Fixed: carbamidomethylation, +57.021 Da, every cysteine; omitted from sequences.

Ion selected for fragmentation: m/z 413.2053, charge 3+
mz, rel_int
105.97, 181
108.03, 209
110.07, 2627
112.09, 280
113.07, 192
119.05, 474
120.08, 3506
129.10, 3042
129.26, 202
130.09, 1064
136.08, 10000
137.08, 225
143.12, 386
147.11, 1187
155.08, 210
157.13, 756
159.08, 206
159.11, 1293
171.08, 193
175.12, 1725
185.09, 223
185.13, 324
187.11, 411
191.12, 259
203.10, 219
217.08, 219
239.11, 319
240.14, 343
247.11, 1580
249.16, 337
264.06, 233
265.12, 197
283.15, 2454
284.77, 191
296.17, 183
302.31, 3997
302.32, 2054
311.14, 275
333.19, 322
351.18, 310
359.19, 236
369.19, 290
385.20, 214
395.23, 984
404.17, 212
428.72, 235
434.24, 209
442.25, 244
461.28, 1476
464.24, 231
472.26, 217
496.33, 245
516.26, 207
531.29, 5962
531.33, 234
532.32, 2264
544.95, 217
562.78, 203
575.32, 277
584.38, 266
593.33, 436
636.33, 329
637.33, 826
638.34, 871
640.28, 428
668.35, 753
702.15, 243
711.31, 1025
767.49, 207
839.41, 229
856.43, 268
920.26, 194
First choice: YFASTHPASTR
Estimated probability: 99%
Molecular formula: C55H80N16O17 | Mass error: +4.3 ppm | Share of listed intensity explained: 47% | Backbone bonds with an ion: 7 of 10 | Source protein: Serine/threonine-protein phosphatase 4 regulatory subunit 1 (PPP4R1, A0AAA9RZ41) | Order not shown by the fragments: Y1-F2, A8-T10
Interpreted peaks: 110.07 -> immonium H, 112.09 -> immonium R-NH3, 120.08 -> immonium F, 136.08 -> immonium Y, 159.08 -> internal AS, 175.12 -> y1, 239.11 -> internal TH, 283.15 -> a2, 311.14 -> b2, 385.20 -> y7++, 428.72 -> y8++, 434.24 -> y4, 464.24 -> y9++, 531.29 -> y5, 668.35 -> y6, 839.41 -> y8-NH3, 856.43 -> y8

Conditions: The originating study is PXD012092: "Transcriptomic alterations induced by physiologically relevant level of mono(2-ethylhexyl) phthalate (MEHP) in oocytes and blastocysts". The sample under study is from Bos taurus. Pooled oocytes lysed in 8 M urea, reduced, alkylated, trypsin digested, desalted on Oasis HLB; nanoAcquity UPLC with a T3 HSS C18 column and a 155 min gradient; Q Exactive HF, DDA Top20. The sample: material: in vitro matured oocytes (pool of 200). Peptides were produced with trypsin as the protease.